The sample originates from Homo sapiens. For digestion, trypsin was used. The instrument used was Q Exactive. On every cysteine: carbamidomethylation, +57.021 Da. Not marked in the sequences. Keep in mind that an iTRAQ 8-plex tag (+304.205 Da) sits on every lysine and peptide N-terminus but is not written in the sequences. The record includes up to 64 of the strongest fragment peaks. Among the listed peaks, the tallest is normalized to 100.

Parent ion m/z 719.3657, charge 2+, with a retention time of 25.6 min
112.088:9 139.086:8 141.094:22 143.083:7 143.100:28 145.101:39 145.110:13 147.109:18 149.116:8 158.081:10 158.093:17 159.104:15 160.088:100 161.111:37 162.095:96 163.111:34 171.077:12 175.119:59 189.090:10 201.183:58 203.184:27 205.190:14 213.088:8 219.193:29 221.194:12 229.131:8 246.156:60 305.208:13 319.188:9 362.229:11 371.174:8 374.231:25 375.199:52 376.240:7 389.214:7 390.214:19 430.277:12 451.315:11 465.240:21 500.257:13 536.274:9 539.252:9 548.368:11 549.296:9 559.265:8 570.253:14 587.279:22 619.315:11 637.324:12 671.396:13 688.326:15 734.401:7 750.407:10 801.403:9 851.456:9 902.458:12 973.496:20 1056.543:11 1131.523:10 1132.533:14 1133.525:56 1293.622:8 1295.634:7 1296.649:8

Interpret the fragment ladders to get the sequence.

Precursor: m/z 719.3657; charge: 2+; neutral mass: 1436.717 Da.

Take water plus a proton (19.018) as the start and read the y series from the C-terminus:
y1 175.119: +156.101 = R
y2 246.156: +71.037 = A
y3 375.199: +129.043 = E
y5 587.279: +212.080 = perhaps D + P (order unknown)
y6 688.326: +101.047 = T
y7 801.403: +113.077 = L/I
y8 902.458: +101.055 = T
y9 973.496: +71.038 = A
End of the y ladder to MH+: 464.23 = C(+57.02) with the terminal +304.21

Reading the b ions from the N-terminus, with a proton (1.007) as the start:
b1 465.240: +464.233 = C(+57.02) with the terminal +304.21
b3 637.324: +172.084 = perhaps A + T (order unknown)
b4 750.407: +113.083 = L/I
b5 851.456: +101.049 = T

Putting the steps together: CATLT[212.080 Da]EAR. This is not a full sequence. Each L may be isoleucine.

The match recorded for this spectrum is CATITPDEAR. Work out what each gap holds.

Gap 212.080 -> PD (212.080)
Its calculated mass is 1436.724 Da, and the precursor gives 1436.717.

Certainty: 0.99
Peaks accounted for: 246.156 is y2 | 175.119 is y1 | 375.199 is y3 | 587.279 is y5 | 465.240 is b1 | 973.496 is y9 | 158.093 is y1-NH3 | 688.326 is y6 | 570.253 is y5-NH3 | 902.458 is y8 | 637.324 is b3 | 619.315 is b3-H2O | 750.407 is b4 | 112.088 is immonium R-NH3 | 851.456 is b5 | 801.403 is y7 | 229.131 is y2-NH3